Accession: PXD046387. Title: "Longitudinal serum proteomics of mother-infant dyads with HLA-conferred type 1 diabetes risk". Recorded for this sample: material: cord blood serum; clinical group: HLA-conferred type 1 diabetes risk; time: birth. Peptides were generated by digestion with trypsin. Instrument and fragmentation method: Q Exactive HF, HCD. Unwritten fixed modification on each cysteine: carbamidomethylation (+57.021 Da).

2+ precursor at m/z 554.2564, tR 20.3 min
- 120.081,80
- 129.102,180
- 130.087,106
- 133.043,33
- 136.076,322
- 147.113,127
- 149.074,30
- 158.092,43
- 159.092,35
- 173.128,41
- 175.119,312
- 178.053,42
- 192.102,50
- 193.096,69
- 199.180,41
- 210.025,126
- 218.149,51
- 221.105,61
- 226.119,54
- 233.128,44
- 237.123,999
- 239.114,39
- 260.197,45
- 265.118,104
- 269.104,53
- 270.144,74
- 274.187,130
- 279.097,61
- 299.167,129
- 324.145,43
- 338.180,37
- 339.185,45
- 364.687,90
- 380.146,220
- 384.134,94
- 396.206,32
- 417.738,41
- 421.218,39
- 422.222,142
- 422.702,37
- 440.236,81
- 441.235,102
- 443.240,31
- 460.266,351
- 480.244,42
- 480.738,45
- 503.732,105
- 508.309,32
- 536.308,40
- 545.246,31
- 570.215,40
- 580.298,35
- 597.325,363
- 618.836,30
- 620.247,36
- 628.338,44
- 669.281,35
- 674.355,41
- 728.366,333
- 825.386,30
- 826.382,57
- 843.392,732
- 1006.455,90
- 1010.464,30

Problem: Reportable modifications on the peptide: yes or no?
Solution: Modifications to report: none.

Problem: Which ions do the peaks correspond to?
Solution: y1 (175.119) | y2 (274.187) | y3 (460.266) | y4 (597.325) | y4 2+ (299.167) | y5 (728.366) | y5 2+ (364.687) | b2 (279.097) | b3 (380.146) | y1-NH3 (158.092) | y3-NH3 (443.240) | y4-NH3 (580.298) | precursor-H2O 2+ (545.246) | imm. Y (136.076) | imm. W (159.092)

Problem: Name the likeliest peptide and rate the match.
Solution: DYTMHWVR (confidence 0.99)